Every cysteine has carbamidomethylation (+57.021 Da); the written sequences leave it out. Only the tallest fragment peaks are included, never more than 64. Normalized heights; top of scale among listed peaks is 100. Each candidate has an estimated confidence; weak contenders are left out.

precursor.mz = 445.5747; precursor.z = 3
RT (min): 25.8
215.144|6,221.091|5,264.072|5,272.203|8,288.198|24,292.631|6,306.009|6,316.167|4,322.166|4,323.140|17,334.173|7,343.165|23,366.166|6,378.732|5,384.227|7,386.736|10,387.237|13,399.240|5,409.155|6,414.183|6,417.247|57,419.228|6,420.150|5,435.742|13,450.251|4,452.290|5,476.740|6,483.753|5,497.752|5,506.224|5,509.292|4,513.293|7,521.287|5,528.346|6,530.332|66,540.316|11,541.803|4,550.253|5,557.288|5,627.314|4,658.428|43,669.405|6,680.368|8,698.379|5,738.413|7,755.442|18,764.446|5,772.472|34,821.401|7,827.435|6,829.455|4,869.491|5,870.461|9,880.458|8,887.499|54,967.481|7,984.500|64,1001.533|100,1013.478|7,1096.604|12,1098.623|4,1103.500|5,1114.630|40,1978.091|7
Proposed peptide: GYINDNKIELR
Estimated probability: 99%
Alternatives: none in contention
Modified residues: none; Formula: C58H95N17O19; Precursor error: +2.4 ppm; Explained intensity: 70%; Bond coverage: 8 of 10; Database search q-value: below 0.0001; Order taken from the database: G1-Y2, L10-R11
Peak assignments:
215.144|6 "none",221.091|5 "b2",264.072|5 "none",272.203|8 "none",288.198|24 "y2",292.631|6 "none",306.009|6 "none",316.167|4 "b3-18",322.166|4 "none",323.140|17 "none",334.173|7 "b3",343.165|23 "int(IND)",366.166|6 "none",378.732|5 "none",384.227|7 "none",386.736|10 "y6^2",387.237|13 "none",399.240|5 "y3-18",409.155|6 "none",414.183|6 "none",417.247|57 "y3",419.228|6 "none",420.150|5 "none",435.742|13 "y7-17^2",450.251|4 "none",452.290|5 "none",476.740|6 "none",483.753|5 "none",497.752|5 "none",506.224|5 "int(YIND)",509.292|4 "none",513.293|7 "y4-17",521.287|5 "none",528.346|6 "none",530.332|66 "y4",540.316|11 "none",541.803|4 "none",550.253|5 "none",557.288|5 "none",627.314|4 "none",658.428|43 "y5",669.405|6 "none",680.368|8 "none",698.379|5 "none",738.413|7 "none",755.442|18 "y6-17",764.446|5 "none",772.472|34 "y6",821.401|7 "none",827.435|6 "none",829.455|4 "none",869.491|5 "y7-18",870.461|9 "y7-17",880.458|8 "none",887.499|54 "y7",967.481|7 "none",984.500|64 "y8-17",1001.533|100 "y8",1013.478|7 "none",1096.604|12 "y9-18",1098.623|4 "none",1103.500|5 "none",1114.630|40 "y9",1978.091|7 "none"

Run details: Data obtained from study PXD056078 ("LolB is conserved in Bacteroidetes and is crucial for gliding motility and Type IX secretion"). The biological source of the sample is Flavobacterium johnsoniae. Proteolytic enzyme: trypsin. Mass spectrometer used: timsTOF Pro.